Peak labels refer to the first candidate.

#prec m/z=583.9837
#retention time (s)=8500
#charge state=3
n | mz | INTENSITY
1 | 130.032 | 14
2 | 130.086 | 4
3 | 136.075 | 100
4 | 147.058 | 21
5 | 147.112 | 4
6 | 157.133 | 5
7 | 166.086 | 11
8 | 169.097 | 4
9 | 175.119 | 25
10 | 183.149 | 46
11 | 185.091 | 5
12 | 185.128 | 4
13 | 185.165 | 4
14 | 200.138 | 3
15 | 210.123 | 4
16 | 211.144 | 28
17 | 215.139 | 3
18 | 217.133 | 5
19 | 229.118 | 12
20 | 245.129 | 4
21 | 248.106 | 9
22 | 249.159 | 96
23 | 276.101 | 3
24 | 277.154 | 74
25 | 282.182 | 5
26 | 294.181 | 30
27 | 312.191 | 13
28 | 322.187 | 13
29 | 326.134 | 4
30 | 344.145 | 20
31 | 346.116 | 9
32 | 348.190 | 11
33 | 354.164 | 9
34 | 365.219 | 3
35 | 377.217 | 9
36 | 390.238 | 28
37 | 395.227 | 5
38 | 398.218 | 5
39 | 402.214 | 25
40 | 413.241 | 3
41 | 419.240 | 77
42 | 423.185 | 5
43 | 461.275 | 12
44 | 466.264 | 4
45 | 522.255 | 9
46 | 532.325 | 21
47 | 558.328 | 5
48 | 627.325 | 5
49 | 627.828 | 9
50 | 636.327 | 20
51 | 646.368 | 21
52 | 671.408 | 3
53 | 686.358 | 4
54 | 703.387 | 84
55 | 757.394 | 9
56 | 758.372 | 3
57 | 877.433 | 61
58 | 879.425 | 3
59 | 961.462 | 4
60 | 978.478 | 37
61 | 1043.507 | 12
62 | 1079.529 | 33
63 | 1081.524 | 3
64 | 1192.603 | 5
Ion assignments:
  175.119 y_1
  322.187 y_2
  419.240 y_3
  210.123 y_3++
  532.325 y_4
  646.368 y_5
  703.387 y_6
  877.433 y_7
  978.478 y_8
  1079.529 y_9
  1192.603 y_10
  277.154 b_2
  390.238 b_3
  461.275 b_4
  558.328 b_5
  671.408 b_6
  402.214 y_3-NH3
  686.358 y_6-NH3
  961.462 y_8-NH3
  636.327 y_11-H2O++
  249.159 a_2
  157.133 int LA-CO
  169.097 int AP
  183.149 int PL-CO
  185.128 int LA
  211.144 int PL
  215.139 int LT
  217.133 int PF-CO
  245.129 int PF
  248.106 int TC(pam)-CO
  276.101 int TC(pam)
  282.182 int LAP
  294.181 int PLT-H2O
  312.191 int PLT
  346.116 int C(pam)GN
  348.190 int YLA
  413.241 int PLTT
  136.075 Y immonium
Peptide: LYLAPLTTC(pam)GNLPFR
Certainty: 90%
Modifications: propionamide on C9 | Elemental formula: C81H128N20O21S | Monoisotopic mass: 1748.9284 Da | Precursor mass error: +0.5 ppm | Bond coverage: 13 of 14 | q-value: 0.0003 | Protein match: tRNA-dihydrouridine(47) synthase [NAD(P)(+)]-like (Dus3l, Q91XI1) | Position in protein: 294-308 | Protein's organism: Mus musculus | Order not shown by the fragments: L1-Y2

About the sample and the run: Derived from Mus musculus. The sample: strain: Pkd1 flox/flox; Pax8rtTA; TetOCre; material: primary kidney cell culture; extract: anti-Anks3 immunoprecipitate, 75 kDa gel band. Digest: trypsin. MS/MS acquired on Q Exactive Plus.